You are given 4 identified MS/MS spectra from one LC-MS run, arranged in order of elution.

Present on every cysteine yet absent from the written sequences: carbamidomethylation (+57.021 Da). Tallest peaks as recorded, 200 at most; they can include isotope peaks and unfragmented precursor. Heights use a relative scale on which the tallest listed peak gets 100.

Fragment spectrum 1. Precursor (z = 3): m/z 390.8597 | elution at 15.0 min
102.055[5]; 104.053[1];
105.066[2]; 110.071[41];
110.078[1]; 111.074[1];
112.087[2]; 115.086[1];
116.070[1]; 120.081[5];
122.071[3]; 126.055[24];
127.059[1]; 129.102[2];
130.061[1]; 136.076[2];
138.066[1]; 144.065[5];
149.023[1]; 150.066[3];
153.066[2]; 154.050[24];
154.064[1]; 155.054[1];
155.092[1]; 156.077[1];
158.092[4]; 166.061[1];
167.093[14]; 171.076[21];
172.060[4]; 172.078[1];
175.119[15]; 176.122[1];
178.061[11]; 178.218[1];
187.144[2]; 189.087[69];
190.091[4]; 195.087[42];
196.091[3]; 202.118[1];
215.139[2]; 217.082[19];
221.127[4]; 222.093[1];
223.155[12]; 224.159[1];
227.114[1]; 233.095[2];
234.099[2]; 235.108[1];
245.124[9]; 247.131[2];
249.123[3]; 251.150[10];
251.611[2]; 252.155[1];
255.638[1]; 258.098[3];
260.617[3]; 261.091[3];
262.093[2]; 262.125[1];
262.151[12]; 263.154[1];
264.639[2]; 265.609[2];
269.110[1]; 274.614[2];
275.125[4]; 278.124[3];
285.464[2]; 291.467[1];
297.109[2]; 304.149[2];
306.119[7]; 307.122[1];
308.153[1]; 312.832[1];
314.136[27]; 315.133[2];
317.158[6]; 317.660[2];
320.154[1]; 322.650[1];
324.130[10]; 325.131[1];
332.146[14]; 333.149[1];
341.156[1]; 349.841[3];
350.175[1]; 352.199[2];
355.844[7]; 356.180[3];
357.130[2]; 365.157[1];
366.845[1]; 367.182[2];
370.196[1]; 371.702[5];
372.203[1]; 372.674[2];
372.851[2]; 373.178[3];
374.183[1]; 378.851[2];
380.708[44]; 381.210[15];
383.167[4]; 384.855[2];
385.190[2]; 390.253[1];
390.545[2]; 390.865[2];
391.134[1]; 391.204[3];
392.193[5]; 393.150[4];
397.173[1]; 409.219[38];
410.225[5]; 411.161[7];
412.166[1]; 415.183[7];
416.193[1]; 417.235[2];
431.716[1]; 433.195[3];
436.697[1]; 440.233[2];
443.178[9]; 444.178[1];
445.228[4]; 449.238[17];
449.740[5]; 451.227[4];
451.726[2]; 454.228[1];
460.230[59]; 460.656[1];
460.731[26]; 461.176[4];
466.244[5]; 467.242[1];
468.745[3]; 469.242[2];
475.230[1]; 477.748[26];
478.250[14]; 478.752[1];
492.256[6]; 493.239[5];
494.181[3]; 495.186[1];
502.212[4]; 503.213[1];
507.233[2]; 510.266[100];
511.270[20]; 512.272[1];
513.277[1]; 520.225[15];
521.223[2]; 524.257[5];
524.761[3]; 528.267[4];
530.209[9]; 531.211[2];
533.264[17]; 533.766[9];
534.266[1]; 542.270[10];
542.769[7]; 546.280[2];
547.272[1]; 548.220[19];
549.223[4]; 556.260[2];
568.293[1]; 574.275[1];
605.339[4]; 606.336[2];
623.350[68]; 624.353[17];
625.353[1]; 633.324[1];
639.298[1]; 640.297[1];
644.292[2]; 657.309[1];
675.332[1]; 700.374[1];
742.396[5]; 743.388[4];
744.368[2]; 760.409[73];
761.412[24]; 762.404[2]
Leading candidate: SEGHHITFSR
Estimated confidence: high
Close rivals: -
Stretches of unproven order: none
Labelled peaks:
510.266,y4+
760.409,y6+
189.087,a2+
623.350,y5+
380.708,y6++
195.087,int(GH)
110.071,imm(H)
409.219,y3+
477.748,y8++
761.412,y6+ isotope
511.270,y4+ isotope
217.082,b2+
548.220,b5+
533.264,y9-H2O++
449.238,y7++
624.353,y5+ isotope
175.119,y1+
381.210,y6++ isotope
520.225,a5+
332.146,int(GHH)
167.093,int(GH-CO)
478.250,y8++ isotope
223.155,int(HI-CO)
262.151,y2+
251.150,int(HI)
542.270,y9++
324.130,int(EGH)
533.766,y9-H2O++ isotope
245.124,y2-NH3+
530.209,b5-H2O+
306.119,int(EGH-H2O)
542.769,y9++ isotope
411.161,b4+
492.256,y4-H2O+
102.055,imm(E)
120.081,imm(F)
449.740,y7++ isotope
742.396,y6-H2O+
371.702,y6-H2O++
493.239,y4-NH3+
410.225,y3+ isotope
275.125,int(HH)
445.228,int(GHHI)
158.092,y1-NH3+
605.339,y5-H2O+
190.091,a2+ isotope
393.150,b4-H2O+
221.127,int(TF-CO)
383.167,a4+
743.388,y6-NH3+
549.223,b5+ isotope
391.204,y3-H2O+
468.745,y8-H2O++
196.091,int(GH) isotope
249.123,int(TF)
352.199,int(HIT)
521.223,a5+ isotope
274.614,b5++
384.855,p-H2O+++
606.336,y5-H2O+ isotope
469.242,y8-H2O++ isotope
531.211,b5-H2O+ isotope
390.865,p+++
112.087,imm(R-NH3)
440.233,y7-H2O++
247.131,int(HH-CO)
215.139,int(IT)
762.404,y6+ 2nd isotope
187.144,int(IT-CO)
265.609,b5-H2O++
372.674,b7-H2O++
385.190,p-H2O+++ isotope
333.149,int(GHH) isotope
255.638,y4++
235.108,int(FS)
534.266,y9-H2O++ 2nd isotope
478.752,y8++ 2nd isotope
224.159,int(HI-CO) isotope
111.074,imm(H) isotope
512.272,y4+ 2nd isotope
252.155,int(HI) isotope
263.154,y2+ isotope
372.203,y6-H2O++ isotope
625.353,y5+ 2nd isotope
176.122,y1+ isotope
307.122,int(EGH-H2O) isotope
325.131,int(EGH) isotope
412.166,b4+ isotope

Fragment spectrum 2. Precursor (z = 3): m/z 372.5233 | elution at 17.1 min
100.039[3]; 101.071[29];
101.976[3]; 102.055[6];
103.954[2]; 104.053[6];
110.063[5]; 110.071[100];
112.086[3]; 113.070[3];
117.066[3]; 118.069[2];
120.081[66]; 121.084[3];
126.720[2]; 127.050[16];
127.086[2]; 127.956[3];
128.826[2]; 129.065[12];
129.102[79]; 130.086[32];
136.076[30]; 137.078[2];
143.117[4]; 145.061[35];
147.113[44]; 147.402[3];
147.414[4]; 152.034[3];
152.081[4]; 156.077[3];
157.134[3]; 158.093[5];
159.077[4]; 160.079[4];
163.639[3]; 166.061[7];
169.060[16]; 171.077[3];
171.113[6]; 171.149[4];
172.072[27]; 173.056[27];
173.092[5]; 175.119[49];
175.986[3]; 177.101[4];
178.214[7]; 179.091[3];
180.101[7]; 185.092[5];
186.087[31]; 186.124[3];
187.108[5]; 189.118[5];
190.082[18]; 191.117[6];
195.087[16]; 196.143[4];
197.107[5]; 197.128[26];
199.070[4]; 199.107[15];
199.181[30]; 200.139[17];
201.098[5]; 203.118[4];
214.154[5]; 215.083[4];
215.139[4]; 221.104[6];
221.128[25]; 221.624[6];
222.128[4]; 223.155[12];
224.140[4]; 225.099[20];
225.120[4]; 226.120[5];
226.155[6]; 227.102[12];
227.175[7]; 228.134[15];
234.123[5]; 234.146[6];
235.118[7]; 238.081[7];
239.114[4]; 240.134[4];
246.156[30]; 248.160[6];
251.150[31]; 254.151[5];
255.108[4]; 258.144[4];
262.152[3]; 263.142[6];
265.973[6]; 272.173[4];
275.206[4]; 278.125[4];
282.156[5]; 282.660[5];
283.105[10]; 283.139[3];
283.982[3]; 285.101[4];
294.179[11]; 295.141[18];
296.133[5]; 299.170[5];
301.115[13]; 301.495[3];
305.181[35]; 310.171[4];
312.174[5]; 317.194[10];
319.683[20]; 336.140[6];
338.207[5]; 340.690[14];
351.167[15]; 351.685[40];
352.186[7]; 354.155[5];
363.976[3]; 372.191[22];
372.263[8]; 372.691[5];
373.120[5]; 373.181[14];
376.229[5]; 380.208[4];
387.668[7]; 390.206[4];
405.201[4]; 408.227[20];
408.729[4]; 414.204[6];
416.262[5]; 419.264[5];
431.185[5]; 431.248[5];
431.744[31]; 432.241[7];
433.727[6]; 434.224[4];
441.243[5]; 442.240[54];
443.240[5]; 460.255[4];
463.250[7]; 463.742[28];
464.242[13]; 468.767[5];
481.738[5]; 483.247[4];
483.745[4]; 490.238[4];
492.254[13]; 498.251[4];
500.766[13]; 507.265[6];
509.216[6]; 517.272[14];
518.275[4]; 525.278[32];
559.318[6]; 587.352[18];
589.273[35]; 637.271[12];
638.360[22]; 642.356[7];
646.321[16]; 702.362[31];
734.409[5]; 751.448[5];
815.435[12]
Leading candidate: DGQLLM(ox)HGTK
Estimated confidence: high
Close rivals: -
Stretches of unproven order: none
Labelled peaks:
110.071,imm(H)
129.102,y1-H2O+
442.240,y4+
147.113,y1+
351.685,y6++
589.273,y5+
145.061,a2+
305.181,y3+
525.278,y5-CH4SO+
130.086,y1-NH3+
702.362,y6+
101.071,imm(Q)
463.742,y8-NH3++
173.056,b2+
638.360,y6-CH4SO+
408.227,y7++
319.683,y6-CH4SO++
295.141,y5++
500.766,y9++
492.254,y9-NH3++
301.115,b3+
464.242,y8-NH3++ isotope
815.435,y7+
283.105,b3-H2O+
352.186,y6++ isotope
463.250,y8-H2O++
104.053,imm(M)
248.160,y2+
221.624,y4++
263.142,y5-CH4SO++
414.204,b4+
468.767,y9-CH4SO++
751.448,y7-CH4SO+
299.170,int(GQL)
296.133,int(HGT)
443.240,y4+ isotope
376.229,y7-CH4SO++
408.729,y7++ isotope
278.125,int(HGT-H2O)

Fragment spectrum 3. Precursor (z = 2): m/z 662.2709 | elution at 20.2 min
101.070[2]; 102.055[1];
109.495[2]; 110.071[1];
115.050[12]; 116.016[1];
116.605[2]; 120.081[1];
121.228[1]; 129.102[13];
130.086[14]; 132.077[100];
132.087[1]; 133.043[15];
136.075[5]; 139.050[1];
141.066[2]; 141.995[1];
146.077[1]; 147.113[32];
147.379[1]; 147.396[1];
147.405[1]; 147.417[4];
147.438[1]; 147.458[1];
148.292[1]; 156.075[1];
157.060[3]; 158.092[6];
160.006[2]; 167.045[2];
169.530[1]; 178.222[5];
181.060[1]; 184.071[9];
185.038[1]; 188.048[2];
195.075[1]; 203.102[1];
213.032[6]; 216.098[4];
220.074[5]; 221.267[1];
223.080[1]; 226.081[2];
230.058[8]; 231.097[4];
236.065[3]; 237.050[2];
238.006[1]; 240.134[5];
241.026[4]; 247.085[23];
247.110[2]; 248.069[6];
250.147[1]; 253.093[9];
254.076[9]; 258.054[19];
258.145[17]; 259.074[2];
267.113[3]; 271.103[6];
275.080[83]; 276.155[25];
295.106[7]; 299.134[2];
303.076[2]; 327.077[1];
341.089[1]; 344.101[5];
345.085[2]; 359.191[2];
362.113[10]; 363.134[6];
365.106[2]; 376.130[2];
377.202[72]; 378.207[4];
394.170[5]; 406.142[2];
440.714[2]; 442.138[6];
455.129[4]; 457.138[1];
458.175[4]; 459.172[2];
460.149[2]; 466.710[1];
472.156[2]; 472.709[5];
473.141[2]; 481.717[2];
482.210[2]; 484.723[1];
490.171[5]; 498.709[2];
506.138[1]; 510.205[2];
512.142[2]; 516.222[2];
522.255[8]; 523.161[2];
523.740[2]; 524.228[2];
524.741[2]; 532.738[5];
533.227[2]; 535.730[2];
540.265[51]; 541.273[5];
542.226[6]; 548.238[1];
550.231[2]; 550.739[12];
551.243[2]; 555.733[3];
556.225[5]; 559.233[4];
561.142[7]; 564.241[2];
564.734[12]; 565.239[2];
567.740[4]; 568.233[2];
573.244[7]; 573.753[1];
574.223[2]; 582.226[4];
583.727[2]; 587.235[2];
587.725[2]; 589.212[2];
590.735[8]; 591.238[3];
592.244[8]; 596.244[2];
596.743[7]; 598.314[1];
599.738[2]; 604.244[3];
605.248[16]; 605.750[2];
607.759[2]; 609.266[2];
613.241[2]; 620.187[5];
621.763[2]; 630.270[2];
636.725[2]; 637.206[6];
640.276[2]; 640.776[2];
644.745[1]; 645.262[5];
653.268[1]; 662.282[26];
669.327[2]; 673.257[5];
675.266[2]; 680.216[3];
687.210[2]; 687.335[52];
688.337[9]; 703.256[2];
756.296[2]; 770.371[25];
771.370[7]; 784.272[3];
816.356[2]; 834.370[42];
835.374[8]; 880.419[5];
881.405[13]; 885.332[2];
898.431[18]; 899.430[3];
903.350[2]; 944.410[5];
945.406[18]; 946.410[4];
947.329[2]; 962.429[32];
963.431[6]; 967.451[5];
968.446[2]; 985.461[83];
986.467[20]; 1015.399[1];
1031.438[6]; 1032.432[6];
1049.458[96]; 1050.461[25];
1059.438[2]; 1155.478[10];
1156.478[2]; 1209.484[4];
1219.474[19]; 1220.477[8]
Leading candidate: NCSQM(ox)FYTEK
Estimated confidence: high
Close rivals: -
Stretches of unproven order: none
Labelled peaks:
1049.458,y8+
275.080,b2+
985.461,y8-CH4SO+
377.202,y3+
687.335,y5+
540.265,y4+
834.370,y6+
147.113,y1+
962.429,y7+
276.155,y2+
1050.461,y8+ isotope
770.371,y6-CH4SO+
247.085,a2+
986.467,y8-CH4SO+ isotope
258.054,b2-NH3+
945.406,y7-NH3+
898.431,y7-CH4SO+
258.145,y2-H2O+
605.248,y9++
133.043,imm(C(cam))
130.086,y1-NH3+
129.102,y1-H2O+
362.113,b3+
688.337,y5+ isotope
835.374,y6+ isotope
230.058,int(CS-H2O)
522.255,y4-H2O+
295.106,int(M(ox)F)
771.370,y6-CH4SO+ isotope
573.244,y9-CH4SO++
963.431,y7+ isotope
637.206,b5+
363.134,int(SQM(ox))
248.069,int(CS)
944.410,y7-H2O+
490.171,b4+
541.273,y4+ isotope
136.075,imm(Y)
472.709,y7-H2O++
220.074,int(CS-CO)
344.101,b3-H2O+
458.175,int(M(ox)FY)
946.410,y7-NH3+ isotope
378.207,y3+ isotope
231.097,int(TE)
216.098,int(SQ)
1209.484,y9+
899.430,y7-CH4SO+ isotope
784.272,b6+
267.113,int(M(ox)F-CO)
605.750,y9++ isotope
669.327,y5-H2O+
510.205,int(SQM(ox)F)
472.156,b4-H2O+
345.085,b3-NH3+
359.191,y3-H2O+
816.356,y6-H2O+
596.244,y9-H2O++
481.717,y7++
376.130,int(CSQ)
630.270,p-CH4SO++
947.329,b7+
473.141,b4-NH3+
459.172,int(M(ox)FY) isotope
101.070,imm(Q)
482.210,y7++ isotope
523.161,int(CSQM(ox))
653.268,p-H2O++
203.102,int(TE-CO)
120.081,imm(F)
573.753,y9-CH4SO++ isotope
102.055,imm(E)

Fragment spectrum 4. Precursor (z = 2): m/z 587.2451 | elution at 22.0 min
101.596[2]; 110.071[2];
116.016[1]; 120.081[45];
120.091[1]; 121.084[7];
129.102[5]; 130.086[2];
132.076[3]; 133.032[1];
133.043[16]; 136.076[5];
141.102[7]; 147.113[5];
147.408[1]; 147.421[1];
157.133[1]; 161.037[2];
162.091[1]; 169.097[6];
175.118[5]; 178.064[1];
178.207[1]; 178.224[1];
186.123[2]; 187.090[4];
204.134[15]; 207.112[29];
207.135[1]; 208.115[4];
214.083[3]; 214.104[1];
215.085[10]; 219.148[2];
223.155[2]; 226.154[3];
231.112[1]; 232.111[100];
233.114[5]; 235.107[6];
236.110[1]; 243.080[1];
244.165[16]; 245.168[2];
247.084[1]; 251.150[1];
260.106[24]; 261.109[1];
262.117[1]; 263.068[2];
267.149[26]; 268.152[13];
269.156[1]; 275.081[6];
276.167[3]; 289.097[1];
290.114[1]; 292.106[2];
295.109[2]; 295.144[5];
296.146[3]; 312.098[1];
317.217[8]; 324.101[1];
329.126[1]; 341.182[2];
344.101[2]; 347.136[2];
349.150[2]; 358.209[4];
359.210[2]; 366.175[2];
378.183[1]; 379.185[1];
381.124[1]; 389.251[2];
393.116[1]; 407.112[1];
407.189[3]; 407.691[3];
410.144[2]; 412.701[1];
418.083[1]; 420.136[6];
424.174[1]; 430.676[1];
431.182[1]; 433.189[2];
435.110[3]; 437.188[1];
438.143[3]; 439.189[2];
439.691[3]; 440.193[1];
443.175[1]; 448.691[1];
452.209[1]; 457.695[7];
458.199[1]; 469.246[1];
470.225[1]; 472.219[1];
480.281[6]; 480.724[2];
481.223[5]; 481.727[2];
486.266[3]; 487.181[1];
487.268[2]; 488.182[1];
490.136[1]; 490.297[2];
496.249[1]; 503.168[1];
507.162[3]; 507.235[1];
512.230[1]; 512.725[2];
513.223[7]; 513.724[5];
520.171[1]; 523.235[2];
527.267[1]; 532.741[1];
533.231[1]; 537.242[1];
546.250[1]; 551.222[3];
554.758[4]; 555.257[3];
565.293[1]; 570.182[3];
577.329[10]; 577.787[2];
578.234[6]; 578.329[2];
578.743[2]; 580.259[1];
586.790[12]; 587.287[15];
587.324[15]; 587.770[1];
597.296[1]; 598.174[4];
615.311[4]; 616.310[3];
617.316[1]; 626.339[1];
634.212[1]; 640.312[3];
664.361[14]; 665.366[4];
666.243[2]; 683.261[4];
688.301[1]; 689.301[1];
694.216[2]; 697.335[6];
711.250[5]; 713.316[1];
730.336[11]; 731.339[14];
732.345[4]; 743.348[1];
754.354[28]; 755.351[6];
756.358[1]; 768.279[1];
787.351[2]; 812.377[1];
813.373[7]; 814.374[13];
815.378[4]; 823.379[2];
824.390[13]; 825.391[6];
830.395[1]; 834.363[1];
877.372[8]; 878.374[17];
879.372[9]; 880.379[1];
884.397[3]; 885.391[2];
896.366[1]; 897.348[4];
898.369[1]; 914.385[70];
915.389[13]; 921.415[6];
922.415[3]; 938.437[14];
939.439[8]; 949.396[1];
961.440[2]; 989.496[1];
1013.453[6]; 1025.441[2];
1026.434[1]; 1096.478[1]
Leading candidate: CVCGGCYLGK
Estimated confidence: high
Close rivals: -
Stretches of unproven order: none
Labelled peaks:
232.111,a2+
914.385,y8+
754.354,y7+
260.106,b2+
133.043,a1+
204.134,y2+
915.389,y8+ isotope
317.217,y3+
457.695,y8++
275.081,int(CGG)
420.136,b3+
480.281,y4+
755.351,y7+ isotope
697.335,y6+
1013.453,y9+
136.076,imm(Y)
147.113,y1+
129.102,y1-H2O+
233.114,a2+ isotope
435.110,int(CGGC)
640.312,y5+
438.143,int(GGCY)
186.123,y2-H2O+
130.086,y1-NH3+
694.216,b6+
507.235,y9++
756.358,y7+ 2nd isotope
381.124,int(GCY)
261.109,b2+ isotope
437.188,int(CYL)
458.199,y8++ isotope
324.101,int(CY)

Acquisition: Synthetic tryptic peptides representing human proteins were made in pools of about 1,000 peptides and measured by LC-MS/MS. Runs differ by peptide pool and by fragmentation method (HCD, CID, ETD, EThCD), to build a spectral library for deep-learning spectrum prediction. Recorded for this sample: run type: standard; material: synthetic tryptic peptide pool. Setup: Orbitrap Fusion ETD, HCD. The peptides are synthetic standards.